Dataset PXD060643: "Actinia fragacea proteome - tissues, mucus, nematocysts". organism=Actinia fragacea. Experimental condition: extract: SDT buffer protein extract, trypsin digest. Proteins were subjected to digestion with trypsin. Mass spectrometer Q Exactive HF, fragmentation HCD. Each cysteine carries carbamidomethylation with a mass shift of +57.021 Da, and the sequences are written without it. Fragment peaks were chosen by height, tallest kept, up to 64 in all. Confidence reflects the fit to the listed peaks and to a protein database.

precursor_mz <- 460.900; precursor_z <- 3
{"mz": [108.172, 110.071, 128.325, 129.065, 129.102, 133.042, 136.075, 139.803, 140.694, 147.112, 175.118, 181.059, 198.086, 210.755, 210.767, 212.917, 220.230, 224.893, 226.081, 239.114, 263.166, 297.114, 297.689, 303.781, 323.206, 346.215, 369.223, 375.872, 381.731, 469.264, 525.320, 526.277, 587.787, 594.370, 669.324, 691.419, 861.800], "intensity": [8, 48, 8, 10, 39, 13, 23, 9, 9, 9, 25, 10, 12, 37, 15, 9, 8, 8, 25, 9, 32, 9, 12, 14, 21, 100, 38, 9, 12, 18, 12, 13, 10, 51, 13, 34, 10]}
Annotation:
175.118 y(1) +R
369.223 y(3) +PP
594.370 y(5) +PK
297.689 y(5)++
691.419 y(6) +P
346.215 y(6)++
381.731 y(7)++ +A
526.277 y(10)++ +DSS
226.081 b(2)-NH3
323.206 PPK internal
Interpretation: QNSDSSAPPKPPR (confidence 0.99)
Elemental formula: C57H93N19O21
Calculated mass: 1379.6793 Da
Share of listed intensity explained: 45%
Backbone bonds with an ion: 6 of 12
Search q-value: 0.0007
Source protein: Unconventional myosin-XVIIIa-like (LOC116286766, A0A6P8H9N8)
Order taken from the database: Q1-S3, D4-S6, P9-K10